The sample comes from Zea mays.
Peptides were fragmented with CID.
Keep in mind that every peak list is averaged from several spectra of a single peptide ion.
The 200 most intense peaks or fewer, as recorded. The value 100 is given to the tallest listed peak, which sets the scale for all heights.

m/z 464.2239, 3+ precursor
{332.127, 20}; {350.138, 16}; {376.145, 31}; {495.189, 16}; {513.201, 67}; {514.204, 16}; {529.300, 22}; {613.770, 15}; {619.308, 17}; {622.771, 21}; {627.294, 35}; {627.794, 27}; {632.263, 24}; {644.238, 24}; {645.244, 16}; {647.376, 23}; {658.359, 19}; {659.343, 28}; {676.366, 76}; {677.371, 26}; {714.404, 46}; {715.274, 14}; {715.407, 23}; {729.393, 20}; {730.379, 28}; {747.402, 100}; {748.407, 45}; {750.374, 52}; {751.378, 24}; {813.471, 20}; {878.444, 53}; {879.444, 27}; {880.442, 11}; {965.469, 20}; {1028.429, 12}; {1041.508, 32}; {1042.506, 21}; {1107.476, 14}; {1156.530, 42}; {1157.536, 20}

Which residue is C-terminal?
Lysine, symbol K.

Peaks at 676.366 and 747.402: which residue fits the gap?
The spacing comes out at 71.036. That corresponds to alanine (A), residue mass 71.037.

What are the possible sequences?
HPDYMAFRPEK, 0.99

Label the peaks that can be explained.
y4 529.300, y5 676.366, y6 747.402, y7 878.444, y8 1041.508, y9 1156.530, y10++ 627.294, b3 350.138, b4 513.201, b5 644.238, b6 715.274, b10++ 622.771, y5-H2O 658.359, y5-NH3 659.343, y6-H2O 729.393, y6-NH3 730.379, b3-H2O 332.127, b4-H2O 495.189, b10-H2O++ 613.770, int PDY 376.145, b4 M+1 514.204, y10++ M+1 627.794, b5 M+1 645.244, y5 M+1 677.371, y6 M+1 748.407, y7 M+1 879.444, y7 M+2 880.442, y8 M+1 1042.506, y9 M+1 1157.536

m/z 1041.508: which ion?
The peak at m/z 1041.508 belongs to y8, i.e. the last 8 residues (YMAFRPEK), charge 1+.

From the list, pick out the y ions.
y4, y5, y6, y7, y8, y9 and y10.